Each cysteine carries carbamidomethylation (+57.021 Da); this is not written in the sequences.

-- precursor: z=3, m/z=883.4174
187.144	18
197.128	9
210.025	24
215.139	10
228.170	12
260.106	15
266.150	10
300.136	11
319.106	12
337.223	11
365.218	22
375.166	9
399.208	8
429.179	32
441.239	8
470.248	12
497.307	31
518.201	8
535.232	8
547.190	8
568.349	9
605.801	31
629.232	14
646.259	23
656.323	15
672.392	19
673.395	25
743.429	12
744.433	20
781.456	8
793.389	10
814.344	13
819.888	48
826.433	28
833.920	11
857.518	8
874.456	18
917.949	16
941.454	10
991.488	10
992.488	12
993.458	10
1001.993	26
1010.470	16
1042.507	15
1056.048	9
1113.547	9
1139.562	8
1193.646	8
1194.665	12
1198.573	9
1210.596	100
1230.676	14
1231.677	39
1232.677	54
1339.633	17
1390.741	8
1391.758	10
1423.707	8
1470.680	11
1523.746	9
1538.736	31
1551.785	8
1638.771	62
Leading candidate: VCSGNQPAPVPAMEPATDGLWAHSR
Probability correct: 99%
Also possible: -
Formula: C113H174N34O36S2
Theoretical neutral mass: 2647.2271 Da
Precursor mass error: +1.2 ppm
Share of listed intensity explained: 51%
Protein match: BRCA1-associated RING domain protein 1 (Bard1, O70445)
Position in protein: 8-32
Measured neutral mass: 2647.230 Da
Order not shown by the fragments: V1-C2, S3-N5, P7-A8, P9-V10, P11-A12, G19-L20, H23-R25
Peak labels:
  399.208 y3
  470.248 y4
  656.323 y5
  826.433 y7
  941.454 y8
  1042.507 y9
  1113.547 y10
  1210.596 y11
  605.801 y11++
  1339.633 y12
  1470.680 y13
  1638.771 y15
  819.888 y15++
  917.949 y17++
  1001.993 y19++
  260.106 b2
  518.201 b5
  646.259 b6
  814.344 b8
  1010.470 b10
  629.232 b6-NH3
  197.128 int. PV
  266.150 int. PAP
  300.136 int. PAM
  365.218 int. PAPV
  429.179 int. PAME

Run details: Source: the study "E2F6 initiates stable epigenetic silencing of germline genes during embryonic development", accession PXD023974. In terms of species, the sample is from Mus musculus. The instrument in this experiment was Q Exactive Plus.